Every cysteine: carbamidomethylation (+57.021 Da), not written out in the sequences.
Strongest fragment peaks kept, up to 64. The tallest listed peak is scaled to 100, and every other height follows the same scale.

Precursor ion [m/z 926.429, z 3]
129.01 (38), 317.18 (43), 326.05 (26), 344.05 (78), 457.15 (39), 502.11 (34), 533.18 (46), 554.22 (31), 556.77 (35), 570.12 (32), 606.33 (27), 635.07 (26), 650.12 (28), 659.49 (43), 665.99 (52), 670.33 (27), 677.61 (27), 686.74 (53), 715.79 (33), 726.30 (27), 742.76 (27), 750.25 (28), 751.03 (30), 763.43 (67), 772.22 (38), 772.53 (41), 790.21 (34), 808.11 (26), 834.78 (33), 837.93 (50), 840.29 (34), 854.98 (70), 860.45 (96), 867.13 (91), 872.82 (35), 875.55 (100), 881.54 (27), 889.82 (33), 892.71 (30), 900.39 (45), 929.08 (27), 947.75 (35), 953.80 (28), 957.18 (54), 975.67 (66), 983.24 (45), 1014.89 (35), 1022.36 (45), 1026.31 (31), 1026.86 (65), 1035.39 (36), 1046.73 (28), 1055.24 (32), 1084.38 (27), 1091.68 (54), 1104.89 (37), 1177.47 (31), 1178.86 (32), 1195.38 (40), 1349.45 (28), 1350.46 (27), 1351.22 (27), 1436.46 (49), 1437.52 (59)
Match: NTQILGVSADDINSHQEFCDSEGLK
Certainty: firm
Other candidates: none found
Calculated monoisotopic mass: 2776.2610 Da; Share of listed intensity explained: 29%; Bonds covered: 14 of 24; From protein: thioredoxin-dependent peroxiredoxin (Tery_2703, Q111D2); Organism: Trichodesmium erythraeum; Residues whose order the peaks leave open: N1-T2, G6-V7, D11-N13, H15-Q16, E17-F18, C19-D20, S21-E22, G23-K25
Marked peaks:
129.01: y1-H2O
317.18: y3
326.05: b3-H2O
344.05: b3
457.15: b4
533.18: y5
570.12: b5
726.30: b7
808.11: y7
854.98: y23 3+
889.82: y15 2+
947.75: y16 2+
983.24: y17 2+
1026.86: y18 2+
1084.38: y9
1104.89: y20 2+
1349.45: y11
1350.46: y11 iso1
1436.46: y12

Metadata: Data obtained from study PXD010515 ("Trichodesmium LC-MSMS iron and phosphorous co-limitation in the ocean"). Sampled organism(s): Trichodesmium erythraeum IMS101. Protease for the digest: trypsin. MS/MS acquired on Orbitrap Fusion. Low-resolution MS/MS; allow 0.5 m/z on fragment masses.